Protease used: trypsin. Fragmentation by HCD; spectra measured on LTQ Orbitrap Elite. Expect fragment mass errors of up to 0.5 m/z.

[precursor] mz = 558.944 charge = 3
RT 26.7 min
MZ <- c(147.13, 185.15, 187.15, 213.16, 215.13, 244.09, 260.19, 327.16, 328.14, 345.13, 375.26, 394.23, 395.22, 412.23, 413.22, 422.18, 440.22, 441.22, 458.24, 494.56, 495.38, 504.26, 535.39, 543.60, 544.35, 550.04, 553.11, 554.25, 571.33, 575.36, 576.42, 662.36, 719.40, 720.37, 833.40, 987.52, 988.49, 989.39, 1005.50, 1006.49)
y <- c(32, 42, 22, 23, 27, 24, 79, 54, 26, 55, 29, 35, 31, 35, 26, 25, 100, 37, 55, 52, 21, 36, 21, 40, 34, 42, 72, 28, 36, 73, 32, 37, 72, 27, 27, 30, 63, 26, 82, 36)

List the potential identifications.
ENTIIVDGNGSAEDIK (confidence 99%)

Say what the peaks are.
b4-H2O (440.22), y10 (1005.50), y2 (260.19), y5 (575.36), y7 (719.40), b4 (458.24), b3 (345.13), b3-H2O (327.16), b4-H2O iso1 (441.22), y6 (662.36), b5 (571.33), y4 (504.26), y10 iso1 (1006.49), y5 iso1 (576.42), y1 (147.13), y3 (375.26), y8 (833.40), y7 iso1 (720.37), b8²⁺ (422.18), b2 (244.09)

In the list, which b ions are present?
b2, b3, b4, b5 and b8.

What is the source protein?
Chaperonin GroEL (groEL, B8I5W0, Ruminiclostridium cellulolyticum), residues 326 to 341.

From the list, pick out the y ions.
y1, y2, y3, y4, y5, y6, y7, y8 and y10.